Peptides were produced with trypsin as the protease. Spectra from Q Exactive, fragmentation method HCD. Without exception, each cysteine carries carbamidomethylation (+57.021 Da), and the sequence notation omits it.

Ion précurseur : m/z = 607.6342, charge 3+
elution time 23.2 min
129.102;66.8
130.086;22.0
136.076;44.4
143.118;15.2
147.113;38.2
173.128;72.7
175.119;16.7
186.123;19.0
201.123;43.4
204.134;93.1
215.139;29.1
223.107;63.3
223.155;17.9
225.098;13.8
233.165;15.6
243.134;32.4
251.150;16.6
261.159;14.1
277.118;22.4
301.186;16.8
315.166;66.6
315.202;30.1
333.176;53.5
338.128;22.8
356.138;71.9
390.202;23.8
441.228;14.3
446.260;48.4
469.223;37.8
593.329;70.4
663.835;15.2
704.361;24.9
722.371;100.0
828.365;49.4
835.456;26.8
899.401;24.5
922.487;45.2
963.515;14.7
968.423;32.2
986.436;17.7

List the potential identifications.
MSHISTGGGASLEFLEGK - confident

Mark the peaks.
147.113	y1
204.134	y2
333.176	y3
446.260	y4
593.329	y5
722.371	y6
835.456	y7
922.487	y8
356.138	b3
469.223	b4
828.365	b9
899.401	b10
986.436	b11
129.102	y1-H2O
130.086	y1-NH3
186.123	y2-H2O
315.166	y3-H2O
704.361	y6-H2O
338.128	b3-H2O
968.423	b11-H2O
441.228	a4
173.128	internal IS-CO
201.123	internal IS
215.139	internal LE-CO
223.155	internal HI-CO
225.098	internal SH
233.165	internal FL-CO
243.134	internal LE
251.150	internal HI
261.159	internal FL
277.118	internal EF
390.202	internal LEF